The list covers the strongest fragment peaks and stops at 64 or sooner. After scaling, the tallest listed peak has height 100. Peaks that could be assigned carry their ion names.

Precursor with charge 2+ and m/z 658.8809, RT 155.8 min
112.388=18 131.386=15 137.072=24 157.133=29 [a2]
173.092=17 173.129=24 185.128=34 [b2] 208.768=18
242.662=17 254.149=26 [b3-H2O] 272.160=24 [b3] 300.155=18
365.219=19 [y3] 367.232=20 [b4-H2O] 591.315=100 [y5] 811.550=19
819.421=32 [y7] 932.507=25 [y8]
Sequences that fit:
#1 LASLLIDPEFAK - 99%
Mods: none
Chemical formula: C62H101N13O18
Calculated monoisotopic mass: 1315.7388 Da
Precursor mass error: +6.4 ppm
Share of listed intensity explained: 64%
Bonds covered: 6 of 11
Observed mass: 1315.747 Da

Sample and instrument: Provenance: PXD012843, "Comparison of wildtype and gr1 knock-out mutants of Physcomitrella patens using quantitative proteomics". Organism of origin: Physcomitrium patens. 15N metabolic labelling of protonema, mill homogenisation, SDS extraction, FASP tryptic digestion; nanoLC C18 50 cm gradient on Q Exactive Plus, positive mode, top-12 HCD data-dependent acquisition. Sample conditions: material: protonema; treatment: high light; time: 1 h; mixed genotypes: wild type background (plastid roGFP2 sensor line) and gr1 knockout. Protease: trypsin. The fragmentation method was HCD.